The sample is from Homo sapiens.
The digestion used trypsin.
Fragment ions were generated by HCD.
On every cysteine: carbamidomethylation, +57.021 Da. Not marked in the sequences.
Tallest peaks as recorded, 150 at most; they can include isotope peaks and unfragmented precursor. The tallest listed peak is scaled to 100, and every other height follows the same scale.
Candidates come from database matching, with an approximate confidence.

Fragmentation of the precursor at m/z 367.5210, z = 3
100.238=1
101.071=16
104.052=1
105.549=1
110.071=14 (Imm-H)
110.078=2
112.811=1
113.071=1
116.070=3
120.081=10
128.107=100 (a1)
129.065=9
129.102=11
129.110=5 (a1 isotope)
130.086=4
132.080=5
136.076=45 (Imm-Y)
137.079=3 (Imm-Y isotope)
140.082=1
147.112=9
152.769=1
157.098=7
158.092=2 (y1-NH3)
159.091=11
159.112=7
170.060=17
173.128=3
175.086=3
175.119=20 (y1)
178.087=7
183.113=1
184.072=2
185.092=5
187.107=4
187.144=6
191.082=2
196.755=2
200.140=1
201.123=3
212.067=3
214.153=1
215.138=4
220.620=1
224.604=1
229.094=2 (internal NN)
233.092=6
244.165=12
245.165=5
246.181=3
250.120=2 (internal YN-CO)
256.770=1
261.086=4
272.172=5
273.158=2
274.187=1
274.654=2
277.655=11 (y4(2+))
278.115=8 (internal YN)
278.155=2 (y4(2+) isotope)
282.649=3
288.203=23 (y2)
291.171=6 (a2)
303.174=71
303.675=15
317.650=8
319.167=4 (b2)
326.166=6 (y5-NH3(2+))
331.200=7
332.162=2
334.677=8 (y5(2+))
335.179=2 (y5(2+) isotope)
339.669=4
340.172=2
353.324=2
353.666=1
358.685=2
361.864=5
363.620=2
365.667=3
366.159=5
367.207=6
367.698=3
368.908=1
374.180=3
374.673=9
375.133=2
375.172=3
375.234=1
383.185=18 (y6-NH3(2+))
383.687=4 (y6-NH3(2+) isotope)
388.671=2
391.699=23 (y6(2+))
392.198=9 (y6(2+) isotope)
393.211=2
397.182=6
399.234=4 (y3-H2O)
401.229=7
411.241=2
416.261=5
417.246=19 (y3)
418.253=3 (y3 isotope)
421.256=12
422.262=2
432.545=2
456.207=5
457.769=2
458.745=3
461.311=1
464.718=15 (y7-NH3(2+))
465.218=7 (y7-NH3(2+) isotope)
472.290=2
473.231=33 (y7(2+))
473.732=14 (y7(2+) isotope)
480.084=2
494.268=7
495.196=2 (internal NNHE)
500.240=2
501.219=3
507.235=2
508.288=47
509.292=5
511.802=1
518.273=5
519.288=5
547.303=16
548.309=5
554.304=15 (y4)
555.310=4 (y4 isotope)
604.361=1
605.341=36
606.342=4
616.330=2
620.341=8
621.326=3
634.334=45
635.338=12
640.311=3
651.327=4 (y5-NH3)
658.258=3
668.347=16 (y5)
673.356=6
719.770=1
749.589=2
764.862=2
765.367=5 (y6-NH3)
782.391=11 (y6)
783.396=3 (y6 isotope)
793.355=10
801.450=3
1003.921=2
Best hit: [Acetyl]-LYNNHEIR [very high]
Chemical formula: C48H73N15O15 | Monoisotopic mass: 1099.5411 Da | Share of listed intensity explained: 41% | Bonds covered: 7 of 7 | Organism: Homo sapiens | Observed mass: 1099.541 Da | Residues the ladder does not order: none